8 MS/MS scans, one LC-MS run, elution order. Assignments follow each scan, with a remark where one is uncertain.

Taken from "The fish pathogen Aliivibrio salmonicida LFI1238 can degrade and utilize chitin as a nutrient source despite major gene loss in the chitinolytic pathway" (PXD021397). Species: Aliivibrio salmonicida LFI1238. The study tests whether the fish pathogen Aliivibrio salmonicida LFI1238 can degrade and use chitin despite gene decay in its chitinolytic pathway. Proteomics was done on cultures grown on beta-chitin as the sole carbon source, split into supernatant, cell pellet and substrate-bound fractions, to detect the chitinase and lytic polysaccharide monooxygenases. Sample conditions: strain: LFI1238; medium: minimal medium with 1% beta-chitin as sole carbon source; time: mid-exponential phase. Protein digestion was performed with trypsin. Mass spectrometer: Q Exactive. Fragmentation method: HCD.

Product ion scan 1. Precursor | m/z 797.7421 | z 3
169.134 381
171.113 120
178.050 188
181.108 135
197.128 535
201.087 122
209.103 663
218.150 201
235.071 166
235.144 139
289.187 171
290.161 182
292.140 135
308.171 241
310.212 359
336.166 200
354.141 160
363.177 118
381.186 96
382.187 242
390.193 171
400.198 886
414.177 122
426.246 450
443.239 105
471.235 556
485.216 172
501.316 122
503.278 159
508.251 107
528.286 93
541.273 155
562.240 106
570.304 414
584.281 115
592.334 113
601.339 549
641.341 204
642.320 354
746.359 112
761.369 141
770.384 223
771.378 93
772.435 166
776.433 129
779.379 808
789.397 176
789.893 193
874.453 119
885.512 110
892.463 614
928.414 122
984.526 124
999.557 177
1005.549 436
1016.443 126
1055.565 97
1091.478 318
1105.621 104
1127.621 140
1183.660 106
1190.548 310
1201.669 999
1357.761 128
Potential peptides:
- VAC(+57.02)AIQENVC(+57.02)NTDPLKVRFR at M+1, probability 20%
- KAC(+57.02)KIIVGLM(+15.99)VASLAGC(+57.02)SM(+15.99)GHR, probability 20%
The fragments do not clearly separate these candidates.
Labelled peaks (first sequence): 171.113 = b2, 289.187 = y4^2+, 874.453 = y14^2+
Apparently also in the isolation window: EMAHQNIGVDVLNR (2+, m/z 798.40): 501.316 = y4, 772.435 = y7, 885.512 = y8, 999.557 = y9, 1127.621 = y10

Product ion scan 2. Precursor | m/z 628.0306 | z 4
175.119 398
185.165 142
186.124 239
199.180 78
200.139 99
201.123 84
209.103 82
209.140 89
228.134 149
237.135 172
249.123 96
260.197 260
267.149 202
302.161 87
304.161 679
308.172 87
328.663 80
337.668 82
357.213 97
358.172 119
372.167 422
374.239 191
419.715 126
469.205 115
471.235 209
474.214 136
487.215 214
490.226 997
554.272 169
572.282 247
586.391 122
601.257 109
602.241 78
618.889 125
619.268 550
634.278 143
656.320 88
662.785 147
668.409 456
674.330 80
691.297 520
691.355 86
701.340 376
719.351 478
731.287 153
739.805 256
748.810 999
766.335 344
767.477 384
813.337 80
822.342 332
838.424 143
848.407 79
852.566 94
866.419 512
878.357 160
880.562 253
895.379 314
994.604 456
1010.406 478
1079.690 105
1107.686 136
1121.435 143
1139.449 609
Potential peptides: no confident match
Part of the spectrum fits: RLLIGDVINIK (2+, m/z 627.40): 260.197 = y2, 374.239 = y3, 586.391 = y5, 668.409 = b6, 767.477 = b7, 880.562 = b8, 994.604 = b9, 1107.686 = b10

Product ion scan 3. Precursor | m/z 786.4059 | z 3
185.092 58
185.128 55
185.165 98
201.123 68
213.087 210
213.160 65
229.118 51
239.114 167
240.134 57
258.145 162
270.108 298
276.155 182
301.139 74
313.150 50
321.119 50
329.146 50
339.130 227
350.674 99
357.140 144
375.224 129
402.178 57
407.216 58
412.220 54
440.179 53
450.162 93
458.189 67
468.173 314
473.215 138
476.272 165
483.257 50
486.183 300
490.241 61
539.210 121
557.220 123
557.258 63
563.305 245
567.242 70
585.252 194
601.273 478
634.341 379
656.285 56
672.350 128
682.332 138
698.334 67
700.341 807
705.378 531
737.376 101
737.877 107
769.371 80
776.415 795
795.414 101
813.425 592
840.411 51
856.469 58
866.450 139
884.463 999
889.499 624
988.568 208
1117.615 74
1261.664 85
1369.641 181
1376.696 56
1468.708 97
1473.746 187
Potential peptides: no peptide assigned

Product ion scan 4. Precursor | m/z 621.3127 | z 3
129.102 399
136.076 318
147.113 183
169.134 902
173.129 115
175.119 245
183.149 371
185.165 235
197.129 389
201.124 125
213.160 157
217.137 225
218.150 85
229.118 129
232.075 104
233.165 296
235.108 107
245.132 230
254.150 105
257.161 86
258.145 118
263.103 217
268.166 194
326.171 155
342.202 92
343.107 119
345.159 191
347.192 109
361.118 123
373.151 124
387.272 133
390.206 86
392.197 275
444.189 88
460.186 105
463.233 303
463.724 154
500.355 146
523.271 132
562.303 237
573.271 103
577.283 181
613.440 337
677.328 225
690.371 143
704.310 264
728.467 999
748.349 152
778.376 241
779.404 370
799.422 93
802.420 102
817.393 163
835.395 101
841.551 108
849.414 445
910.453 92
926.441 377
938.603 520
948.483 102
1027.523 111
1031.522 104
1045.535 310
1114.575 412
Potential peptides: unidentified
Part of the spectrum fits: LVVHSENM(+15.99)PIDLLLVR (3+, m/z 622.02): 175.119 = y1, 213.160 = b2, 387.272 = y3, 500.355 = y4, 613.440 = y5, 728.467 = y6, 779.404 = b7, 841.551 = y7, 926.441 = b8, 938.603 = y8

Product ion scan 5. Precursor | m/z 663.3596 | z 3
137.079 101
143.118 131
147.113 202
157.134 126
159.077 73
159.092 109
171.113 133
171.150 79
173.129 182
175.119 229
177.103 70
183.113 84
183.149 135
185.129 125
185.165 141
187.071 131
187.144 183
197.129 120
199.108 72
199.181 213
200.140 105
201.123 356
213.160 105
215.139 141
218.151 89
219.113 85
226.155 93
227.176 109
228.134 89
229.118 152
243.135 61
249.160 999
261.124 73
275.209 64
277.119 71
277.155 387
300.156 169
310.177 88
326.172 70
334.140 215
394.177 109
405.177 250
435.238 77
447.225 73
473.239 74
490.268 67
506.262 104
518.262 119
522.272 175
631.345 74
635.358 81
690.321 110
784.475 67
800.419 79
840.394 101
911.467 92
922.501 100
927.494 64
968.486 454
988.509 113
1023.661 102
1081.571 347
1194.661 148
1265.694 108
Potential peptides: none found

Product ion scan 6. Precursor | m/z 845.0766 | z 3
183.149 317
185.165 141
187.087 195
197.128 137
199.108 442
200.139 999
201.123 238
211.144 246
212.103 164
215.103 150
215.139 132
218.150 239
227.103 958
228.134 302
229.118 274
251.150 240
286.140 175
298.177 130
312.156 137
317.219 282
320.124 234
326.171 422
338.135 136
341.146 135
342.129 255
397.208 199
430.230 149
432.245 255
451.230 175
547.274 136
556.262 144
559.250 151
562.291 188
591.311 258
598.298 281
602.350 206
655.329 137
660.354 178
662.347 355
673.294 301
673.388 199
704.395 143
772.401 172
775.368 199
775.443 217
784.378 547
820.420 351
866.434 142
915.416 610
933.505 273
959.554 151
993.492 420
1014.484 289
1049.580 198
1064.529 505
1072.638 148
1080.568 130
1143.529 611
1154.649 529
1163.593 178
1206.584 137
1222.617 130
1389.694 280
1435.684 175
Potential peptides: unassigned
Part of the spectrum fits: HLAEFWMVEPEVAFADLDDVAK (3+, m/z 844.74): 218.150 = y2, 251.150 = b2, 317.219 = y3, 432.245 = y4, 451.230 = b4, 547.274 = y5, 598.298 = b5, 660.354 = y6, 784.378 = b6, 915.416 = b7, 993.492 = y9, 1014.484 = b8, 1064.529 = y10, 1143.529 = b9, 1163.593 = y11, 1389.694 = y13

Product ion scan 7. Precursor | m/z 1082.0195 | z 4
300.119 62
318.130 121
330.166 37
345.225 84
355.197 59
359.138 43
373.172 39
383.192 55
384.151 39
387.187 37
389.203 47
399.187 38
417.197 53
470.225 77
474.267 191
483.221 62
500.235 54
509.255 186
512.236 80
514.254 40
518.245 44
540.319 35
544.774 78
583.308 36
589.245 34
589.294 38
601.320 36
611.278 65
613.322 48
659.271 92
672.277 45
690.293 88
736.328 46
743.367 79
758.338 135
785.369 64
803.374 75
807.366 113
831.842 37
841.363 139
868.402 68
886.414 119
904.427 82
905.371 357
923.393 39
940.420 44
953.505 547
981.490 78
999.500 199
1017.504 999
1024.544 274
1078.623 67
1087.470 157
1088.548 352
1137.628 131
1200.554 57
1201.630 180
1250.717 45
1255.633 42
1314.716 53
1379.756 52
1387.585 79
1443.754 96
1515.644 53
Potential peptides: unassigned

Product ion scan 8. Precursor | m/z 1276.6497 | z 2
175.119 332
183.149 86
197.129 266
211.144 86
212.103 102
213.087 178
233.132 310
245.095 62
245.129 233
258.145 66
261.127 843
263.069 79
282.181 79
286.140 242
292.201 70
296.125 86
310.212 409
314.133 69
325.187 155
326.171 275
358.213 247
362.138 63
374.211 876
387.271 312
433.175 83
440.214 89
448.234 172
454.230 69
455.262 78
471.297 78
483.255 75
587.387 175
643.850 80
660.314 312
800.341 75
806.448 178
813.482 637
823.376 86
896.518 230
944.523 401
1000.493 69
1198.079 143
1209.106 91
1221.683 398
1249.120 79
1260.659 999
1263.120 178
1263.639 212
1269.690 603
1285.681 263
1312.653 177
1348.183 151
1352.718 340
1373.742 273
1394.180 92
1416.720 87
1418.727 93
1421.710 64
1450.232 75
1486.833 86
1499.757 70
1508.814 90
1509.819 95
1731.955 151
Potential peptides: unidentified